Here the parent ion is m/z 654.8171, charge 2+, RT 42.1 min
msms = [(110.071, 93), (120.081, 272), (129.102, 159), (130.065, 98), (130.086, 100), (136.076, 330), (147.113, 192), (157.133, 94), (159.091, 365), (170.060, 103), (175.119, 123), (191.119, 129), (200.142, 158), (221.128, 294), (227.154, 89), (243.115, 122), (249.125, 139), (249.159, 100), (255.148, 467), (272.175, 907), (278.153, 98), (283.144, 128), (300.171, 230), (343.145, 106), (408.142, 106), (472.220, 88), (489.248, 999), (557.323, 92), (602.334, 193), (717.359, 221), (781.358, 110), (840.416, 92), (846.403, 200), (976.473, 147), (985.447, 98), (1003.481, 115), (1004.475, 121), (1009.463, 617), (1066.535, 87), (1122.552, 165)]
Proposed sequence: WLYEDIPNMK
Est. probability: 99%
Modifications: none | Theoretical neutral mass: 1307.6220 Da | Share of listed intensity explained: 61% | Neutral mass: 1307.620 Da | Residues whose order the peaks leave open: P7-N8
Peak annotations:
129.102  y1-H2O
130.086  y1-NH3
136.076  imm(Y)
147.113  y1
159.091  imm(W)
272.175  a2
278.153  y2
300.171  b2
343.145  int PNM
408.142  int YED
472.220  y4-NH3
489.248  y4
602.334  y5
717.359  y6
846.403  y7
1009.463  y8
1122.552  y9

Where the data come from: The sample: run type: standard; material: synthetic tryptic peptide pool. Data were collected with HCD fragmentation on Orbitrap Fusion ETD. Sample: chemically synthesised peptides.